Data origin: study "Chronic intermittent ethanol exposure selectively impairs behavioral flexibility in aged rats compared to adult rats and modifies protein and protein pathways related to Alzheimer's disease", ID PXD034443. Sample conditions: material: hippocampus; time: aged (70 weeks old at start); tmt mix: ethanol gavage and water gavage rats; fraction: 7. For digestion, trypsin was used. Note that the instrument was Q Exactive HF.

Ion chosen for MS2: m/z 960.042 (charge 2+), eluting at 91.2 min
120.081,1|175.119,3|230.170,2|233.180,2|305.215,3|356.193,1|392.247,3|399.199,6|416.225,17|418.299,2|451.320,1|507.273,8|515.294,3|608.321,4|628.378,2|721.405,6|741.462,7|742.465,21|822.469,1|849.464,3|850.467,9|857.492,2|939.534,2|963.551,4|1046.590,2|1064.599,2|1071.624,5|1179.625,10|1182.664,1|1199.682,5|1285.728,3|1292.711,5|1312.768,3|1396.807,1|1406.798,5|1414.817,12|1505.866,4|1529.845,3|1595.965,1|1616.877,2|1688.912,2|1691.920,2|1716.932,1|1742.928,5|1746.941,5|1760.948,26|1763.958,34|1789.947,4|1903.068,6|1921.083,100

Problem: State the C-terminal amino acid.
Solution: Arginine, i.e. R.

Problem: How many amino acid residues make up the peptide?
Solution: 15 amino acid residues.

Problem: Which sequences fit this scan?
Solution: [TMTpro]-SDTLQITDLLVPGSR (0.99)

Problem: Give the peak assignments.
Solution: 175.12: y1, 416.23: y4, 515.29: y5, 628.38: y6, 741.46: y7, 392.25: b1, 507.27: b2, 608.32: b3, 721.41: b4, 849.46: b5, 399.20: y4-NH3, 939.53: y9-H2O, 305.22: whole tag

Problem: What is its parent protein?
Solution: Microtubule-associated protein 2 (Map2, P15146), residues 1259 to 1273.

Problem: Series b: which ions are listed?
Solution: b1, b2, b3, b4 and b5.